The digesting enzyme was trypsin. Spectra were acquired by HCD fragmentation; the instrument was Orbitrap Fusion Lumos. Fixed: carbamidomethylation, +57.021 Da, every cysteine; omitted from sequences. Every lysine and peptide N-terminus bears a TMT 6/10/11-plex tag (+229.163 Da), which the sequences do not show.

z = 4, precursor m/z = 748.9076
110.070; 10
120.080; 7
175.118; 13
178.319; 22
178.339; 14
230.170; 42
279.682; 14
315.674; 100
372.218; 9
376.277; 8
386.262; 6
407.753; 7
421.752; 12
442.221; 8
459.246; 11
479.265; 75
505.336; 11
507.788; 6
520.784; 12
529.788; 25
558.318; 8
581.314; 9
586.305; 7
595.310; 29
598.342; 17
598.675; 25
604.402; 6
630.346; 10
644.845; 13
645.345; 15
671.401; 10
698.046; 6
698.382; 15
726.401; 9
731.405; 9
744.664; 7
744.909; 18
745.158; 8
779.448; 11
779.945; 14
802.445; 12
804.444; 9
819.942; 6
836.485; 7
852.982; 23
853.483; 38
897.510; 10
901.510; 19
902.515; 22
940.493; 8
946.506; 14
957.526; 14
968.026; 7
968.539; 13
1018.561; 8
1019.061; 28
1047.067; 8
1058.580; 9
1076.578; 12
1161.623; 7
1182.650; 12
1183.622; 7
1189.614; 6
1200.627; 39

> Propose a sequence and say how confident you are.
* REDIVDTMVFKPSDVMLVHFR - 0.99

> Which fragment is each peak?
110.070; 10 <imm H>
120.080; 7 <imm F>
175.118; 13 <y1>
178.319; 22 <?>
178.339; 14 <?>
230.170; 42 <intact tag>
279.682; 14 <?>
315.674; 100 <b3^2>
372.218; 9 <b4^2>
376.277; 8 <?>
386.262; 6 <?>
407.753; 7 <?>
421.752; 12 <b5^2>
442.221; 8 <y3-NH3>
459.246; 11 <y3>
479.265; 75 <b6^2>
505.336; 11 <internal-FK>
507.788; 6 <?>
520.784; 12 <b7-H2O^2>
529.788; 25 <b7^2>
558.318; 8 <y4>
581.314; 9 <?>
586.305; 7 <b8-H2O^2>
595.310; 29 <b8^2>
598.342; 17 <b11^3>
598.675; 25 <b11^3 13C>
604.402; 6 <internal-VFK>
630.346; 10 <b3>
644.845; 13 <b9^2>
645.345; 15 <b9^2 13C>
671.401; 10 <y5>
698.046; 6 <b14^3>
698.382; 15 <b14^3 13C>
726.401; 9 <b4-NH3>
731.405; 9 <?>
744.664; 7 <parent-NH3^4>
744.909; 18 <parent-NH3^4 13C>
745.158; 8 <parent-NH3^4 13C2>
779.448; 11 <y11^2>
779.945; 14 <y11^2 13C>
802.445; 12 <y6>
804.444; 9 <?>
819.942; 6 <?>
836.485; 7 <?>
852.982; 23 <y12^2>
853.483; 38 <y12^2 13C>
897.510; 10 <?>
901.510; 19 <y7>
902.515; 22 <y13^2>
940.493; 8 <b6-NH3>
946.506; 14 <?>
957.526; 14 <b6>
968.026; 7 <y14^2>
968.539; 13 <?>
1018.561; 8 <y15^2>
1019.061; 28 <?>
1047.067; 8 <?>
1058.580; 9 <b7>
1076.578; 12 <?>
1161.623; 7 <b16^2>
1182.650; 12 <?>
1183.622; 7 <?>
1189.614; 6 <b8>
1200.627; 39 <y10>

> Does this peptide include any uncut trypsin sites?
The number of missed sites is 1: after R1.